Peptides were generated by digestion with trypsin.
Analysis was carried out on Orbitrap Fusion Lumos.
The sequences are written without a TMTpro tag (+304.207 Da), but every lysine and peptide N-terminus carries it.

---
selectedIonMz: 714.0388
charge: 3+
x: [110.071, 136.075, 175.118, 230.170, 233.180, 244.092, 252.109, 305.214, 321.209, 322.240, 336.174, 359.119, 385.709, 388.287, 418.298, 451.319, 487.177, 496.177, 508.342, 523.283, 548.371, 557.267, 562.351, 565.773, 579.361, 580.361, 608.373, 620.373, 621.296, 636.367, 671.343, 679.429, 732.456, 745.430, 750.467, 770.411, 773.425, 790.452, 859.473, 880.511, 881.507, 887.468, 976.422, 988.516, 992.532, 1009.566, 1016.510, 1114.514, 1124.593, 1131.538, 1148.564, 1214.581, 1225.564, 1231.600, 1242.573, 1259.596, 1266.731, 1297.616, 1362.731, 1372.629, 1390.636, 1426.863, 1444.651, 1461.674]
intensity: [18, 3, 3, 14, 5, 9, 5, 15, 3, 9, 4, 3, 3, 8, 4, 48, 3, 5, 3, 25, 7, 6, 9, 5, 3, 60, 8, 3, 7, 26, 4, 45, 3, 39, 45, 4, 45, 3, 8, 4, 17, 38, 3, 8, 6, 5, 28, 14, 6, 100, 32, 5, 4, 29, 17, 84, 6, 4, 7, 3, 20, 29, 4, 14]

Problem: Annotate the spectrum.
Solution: 110.071 [Imm-H] | 244.092 [internal-NE] | 252.109 [internal-HN] | 305.214 [whole tag] | 359.119 [internal-NED] | 451.319 [y1] | 487.177 [internal-NEDQ] | 496.177 [internal-HNED] | 523.283 [b1] | 557.267 [b6-H2O 2+] | 562.351 [y2-H2O] | 580.361 [y2] | 608.373 [a2] | 621.296 [b7-H2O 2+] | 636.367 [b2] | 679.429 [y3] | 732.456 [y4-H2O] | 745.430 [a3] | 750.467 [y4] | 773.425 [b3] | 859.473 [a4] | 881.507 [y5] | 887.468 [b4] | 988.516 [a5] | 992.532 [y6-NH3] | 1009.566 [y6] | 1016.510 [b5] | 1114.514 [b6-NH3] | 1124.593 [y7] | 1131.538 [b6] | 1231.600 [a7] | 1242.573 [b7-NH3] | 1259.596 [b7] | 1372.629 [b8-H2O] | 1390.636 [b8] | 1444.651 [b9-NH3] | 1461.674 [b9]

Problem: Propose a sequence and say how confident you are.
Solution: W[Dioxidation]LHNEDQMAVEK (very likely, 90%)

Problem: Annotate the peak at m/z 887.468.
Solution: The peak at m/z 887.468 is the ion b4, which here means the first 4 residues (WLHN), charge 1+.